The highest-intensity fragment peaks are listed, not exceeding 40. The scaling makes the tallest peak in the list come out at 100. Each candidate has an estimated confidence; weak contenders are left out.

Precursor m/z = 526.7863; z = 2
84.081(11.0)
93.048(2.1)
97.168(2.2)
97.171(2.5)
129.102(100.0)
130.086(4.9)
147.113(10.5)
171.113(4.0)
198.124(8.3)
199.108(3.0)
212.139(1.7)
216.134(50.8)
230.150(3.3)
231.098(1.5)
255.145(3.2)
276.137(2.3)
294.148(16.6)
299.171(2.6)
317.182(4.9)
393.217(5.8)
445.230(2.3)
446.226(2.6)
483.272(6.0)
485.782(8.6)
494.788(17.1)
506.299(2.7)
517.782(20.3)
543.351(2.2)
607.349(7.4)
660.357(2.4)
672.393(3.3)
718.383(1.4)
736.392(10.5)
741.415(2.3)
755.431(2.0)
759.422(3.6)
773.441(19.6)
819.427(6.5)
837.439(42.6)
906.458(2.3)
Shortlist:
- SKTETLVM(+15.99)K [99%]
Mods: oxidation on M8
Molecular formula: C44H81N11O16S
Calculated mass: 1051.5583 Da
Precursor error: -0.3 ppm
Intensity explained: 94%
Backbone bonds with an ion: 8 of 8
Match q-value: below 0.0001
Protein match: 205 kDa microtubule-associated protein (Map205, P23226)
Protein's organism: Drosophila melanogaster
Neutral mass: 1051.558 Da
Fragment assignments:
- Imm-K-NH3, 84.081
- y1-H2O, 129.102
- y1-NH3, 130.086
- y1, 147.113
- b2-H2O, 198.124
- b2-NH3, 199.108
- b2, 216.134
- y2-CH4SO, 230.150
- TE internal, 231.098
- y2-H2O, 276.137
- y2, 294.148
- b3-H2O, 299.171
- b3, 317.182
- y3, 393.217
- TETL internal, 445.230
- b4, 446.226
- y8²⁺, 483.272
- prec-CH4SO²⁺, 494.788
- y4, 506.299
- prec-H2O²⁺, 517.782
- y5-CH4SO, 543.351
- y5, 607.349
- b6, 660.357
- y6-CH4SO, 672.393
- y6-H2O, 718.383
- y6, 736.392
- b7-H2O, 741.415
- b7, 759.422
- y7-CH4SO, 773.441
- y7-H2O, 819.427
- y7, 837.439
- b8, 906.458

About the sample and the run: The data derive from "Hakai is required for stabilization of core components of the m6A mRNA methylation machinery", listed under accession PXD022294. In terms of species, the sample is from Drosophila melanogaster. Sample details: strain: S2R+; material: cells; genotype: control knockdown (lacZ dsRNA). Proteolytic enzyme: trypsin. Run on Q Exactive Plus, fragmented with HCD.